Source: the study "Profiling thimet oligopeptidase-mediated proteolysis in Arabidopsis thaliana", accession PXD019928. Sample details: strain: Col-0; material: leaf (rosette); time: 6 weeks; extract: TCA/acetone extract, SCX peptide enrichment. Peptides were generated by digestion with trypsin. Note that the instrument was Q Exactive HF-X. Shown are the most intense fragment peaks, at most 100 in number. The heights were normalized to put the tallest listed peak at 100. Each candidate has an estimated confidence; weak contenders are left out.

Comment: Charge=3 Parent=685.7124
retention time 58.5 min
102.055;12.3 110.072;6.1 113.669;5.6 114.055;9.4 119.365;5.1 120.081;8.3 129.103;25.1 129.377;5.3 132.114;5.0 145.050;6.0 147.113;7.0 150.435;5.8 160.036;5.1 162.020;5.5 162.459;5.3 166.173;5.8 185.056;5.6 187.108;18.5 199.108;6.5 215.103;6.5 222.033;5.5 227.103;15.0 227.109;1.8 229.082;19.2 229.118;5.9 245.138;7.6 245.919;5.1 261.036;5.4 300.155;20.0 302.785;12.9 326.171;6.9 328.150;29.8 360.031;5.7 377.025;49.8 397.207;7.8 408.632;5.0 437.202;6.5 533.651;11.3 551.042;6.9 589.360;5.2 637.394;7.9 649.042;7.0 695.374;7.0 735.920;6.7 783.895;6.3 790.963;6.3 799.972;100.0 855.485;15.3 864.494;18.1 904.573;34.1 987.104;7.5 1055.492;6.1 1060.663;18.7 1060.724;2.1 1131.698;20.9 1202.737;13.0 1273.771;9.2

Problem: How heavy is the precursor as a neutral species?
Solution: 2054.115 Da, where the mass equals 3 times (m/z − 1.00728).

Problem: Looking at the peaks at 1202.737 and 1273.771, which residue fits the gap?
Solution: A gap of 71.034 fits alanine (A), residue mass 71.037.

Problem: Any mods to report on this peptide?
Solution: Yes. Mods: acetylation on the N-terminus.

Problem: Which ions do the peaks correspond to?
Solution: imm E = 102.06; b_1 = 114.06; imm F = 120.08; y_1-H2O = 129.10; y_1 = 147.11; internal DV-CO = 187.11; internal EP-CO = 199.11; internal DV = 215.10; internal EP = 227.10; b_2 = 229.08; internal VE = 229.12; a_3 = 300.16; internal VEP = 326.17; b_3 = 328.15; internal PEVA = 397.21; y_12^2 = 637.39; y_15-H2O^2 = 790.96; y_15^2 = 799.97; y_16-H2O^2 = 855.49; y_16^2 = 864.49; y_7 = 904.57; y_9 = 1060.66; y_10 = 1131.70; y_11 = 1202.74; y_12 = 1273.77

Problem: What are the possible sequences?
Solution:
1. [+42.0106]-ADVEPEVAAAGVPKKRTFK | 0.99

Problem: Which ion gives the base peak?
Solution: The ion at m/z 799.972 is y_15^2, corresponding to the last 15 residues (PEVAAAGVPKKRTFK), charge 2+.

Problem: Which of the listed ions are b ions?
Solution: b1, b2 and b3.